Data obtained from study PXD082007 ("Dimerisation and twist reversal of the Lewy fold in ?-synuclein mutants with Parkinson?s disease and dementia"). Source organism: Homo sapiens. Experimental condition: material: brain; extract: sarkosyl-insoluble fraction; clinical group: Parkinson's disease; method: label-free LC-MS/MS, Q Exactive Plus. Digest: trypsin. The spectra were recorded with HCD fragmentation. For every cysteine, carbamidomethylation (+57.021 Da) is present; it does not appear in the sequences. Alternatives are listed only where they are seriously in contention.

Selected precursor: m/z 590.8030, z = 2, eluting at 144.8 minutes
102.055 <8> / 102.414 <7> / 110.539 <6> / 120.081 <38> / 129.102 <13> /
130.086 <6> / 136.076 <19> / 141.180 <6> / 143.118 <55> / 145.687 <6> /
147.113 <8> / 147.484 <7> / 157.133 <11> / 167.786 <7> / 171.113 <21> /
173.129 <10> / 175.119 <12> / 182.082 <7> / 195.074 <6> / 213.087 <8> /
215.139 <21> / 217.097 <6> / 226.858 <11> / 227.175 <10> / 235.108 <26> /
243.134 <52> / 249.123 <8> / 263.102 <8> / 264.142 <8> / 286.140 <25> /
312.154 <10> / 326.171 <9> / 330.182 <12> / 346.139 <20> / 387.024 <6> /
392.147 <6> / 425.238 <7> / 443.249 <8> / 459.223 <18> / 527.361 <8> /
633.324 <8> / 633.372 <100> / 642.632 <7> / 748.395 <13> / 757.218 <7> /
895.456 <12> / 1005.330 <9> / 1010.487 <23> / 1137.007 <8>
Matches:
* GLDFDPLTFR - 0.99
Calculated monoisotopic mass: 1179.5924 Da | Error: -0.8 ppm | Bond coverage: 5 of 9 | Observed mass: 1179.591 Da | Residues the ladder does not order: G1-L2, P6-F9
Peaks accounted for:
mz,ion
175.119,y1
633.372,y5
748.395,y6
895.456,y7
1010.487,y8
171.113,b2
286.140,b3
143.118,a2
213.087,internal-DP
215.139,internal-LT
235.108,internal-DF-CO
249.123,internal-TF
263.102,internal-DF
326.171,internal-DPL
120.081,F immonium